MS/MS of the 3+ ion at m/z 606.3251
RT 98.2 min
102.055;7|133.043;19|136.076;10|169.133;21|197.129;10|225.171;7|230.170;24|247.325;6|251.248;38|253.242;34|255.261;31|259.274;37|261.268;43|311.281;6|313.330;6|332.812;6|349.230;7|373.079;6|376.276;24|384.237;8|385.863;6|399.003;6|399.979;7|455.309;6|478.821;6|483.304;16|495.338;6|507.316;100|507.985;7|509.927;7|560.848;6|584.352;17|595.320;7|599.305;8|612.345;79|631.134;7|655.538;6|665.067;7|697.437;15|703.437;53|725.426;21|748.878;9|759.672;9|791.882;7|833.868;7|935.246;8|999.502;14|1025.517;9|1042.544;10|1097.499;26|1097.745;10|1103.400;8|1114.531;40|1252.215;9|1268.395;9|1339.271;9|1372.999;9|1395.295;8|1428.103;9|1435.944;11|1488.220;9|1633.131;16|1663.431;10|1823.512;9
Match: RINVELC(+57.02)NDPVMK(+229.16)
Posterior probability: 0.99
Chemical formula: C74[13C]4H134N21[15N]O23S2
Mass error: -0.2 ppm
Intensity explained: 47%
Backbone bonds with an ion: 8 of 12
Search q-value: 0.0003
Protein: Tektin (MGAL_10B037938, A0A8B6HQ37)
Protein positions: 400-412
Measured neutral mass: 1815.953 Da
Peaks accounted for:
* 507.316 = y2
* 612.345 = b5
* 703.437 = y4
* 1114.531 = b9
* 1097.499 = b9-NH3
* 376.276 = y1
* 230.170 = tag ion
* 725.426 = b6
* 133.043 = immonium C(cam)
* 584.352 = a5
* 483.304 = b4
* 697.437 = a6
* 999.502 = b8
* 384.237 = b3
* 595.320 = b5-NH3
* 102.055 = immonium E
* 455.309 = a4

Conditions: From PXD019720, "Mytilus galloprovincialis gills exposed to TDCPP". The sample comes from Mytilus galloprovincialis. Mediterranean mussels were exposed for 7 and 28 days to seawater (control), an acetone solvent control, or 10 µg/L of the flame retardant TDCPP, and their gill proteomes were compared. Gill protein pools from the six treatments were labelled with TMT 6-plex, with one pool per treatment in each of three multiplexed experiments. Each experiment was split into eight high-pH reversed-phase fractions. The sample: run type: fraction series; material: gills; mixed conditions: control, solvent control (acetone) and TDCPP 10 µg/L at 7 and 28 days; extract: high pH reversed-phase peptide fraction; fraction: fraction 3. Proteins were digested with trypsin. MS/MS acquired on LTQ Orbitrap Elite.